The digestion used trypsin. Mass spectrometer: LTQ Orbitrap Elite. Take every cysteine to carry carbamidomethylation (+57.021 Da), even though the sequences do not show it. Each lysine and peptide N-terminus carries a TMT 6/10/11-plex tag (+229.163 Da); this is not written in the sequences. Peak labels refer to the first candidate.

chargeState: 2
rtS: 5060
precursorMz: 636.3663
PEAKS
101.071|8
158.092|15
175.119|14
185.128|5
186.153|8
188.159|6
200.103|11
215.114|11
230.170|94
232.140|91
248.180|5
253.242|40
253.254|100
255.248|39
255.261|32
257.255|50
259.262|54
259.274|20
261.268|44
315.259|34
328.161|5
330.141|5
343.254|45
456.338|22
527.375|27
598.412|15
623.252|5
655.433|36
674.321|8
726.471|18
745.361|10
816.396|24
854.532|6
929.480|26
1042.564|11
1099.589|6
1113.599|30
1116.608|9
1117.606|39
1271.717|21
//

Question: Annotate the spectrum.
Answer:
175.12 → y1+ +R
232.14 → y2+ +G
674.32 → y7+
745.36 → y8+ +A
816.40 → y9+ +A
929.48 → y10+ +L
343.25 → b1+ +L
456.34 → b2+ +L
527.38 → b3+ +A
598.41 → b4+ +A
655.43 → b5+ +G
726.47 → b6+ +A
854.53 → b7+ +Q
158.09 → y1-NH3+
215.11 → y2-NH3+
330.14 → y3-NH3+
315.26 → a1+
200.10 → internal-AAG
328.16 → internal-AGAQ
101.07 → immonium Q
230.17 → tag ion

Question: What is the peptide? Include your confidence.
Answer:
1. LLAAGAQADGR: 99%

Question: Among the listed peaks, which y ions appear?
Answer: y1, y2, y7, y8, y9 and y10.

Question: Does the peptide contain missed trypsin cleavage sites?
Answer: Count: 0.

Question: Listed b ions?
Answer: b1, b2, b3, b4, b5, b6 and b7.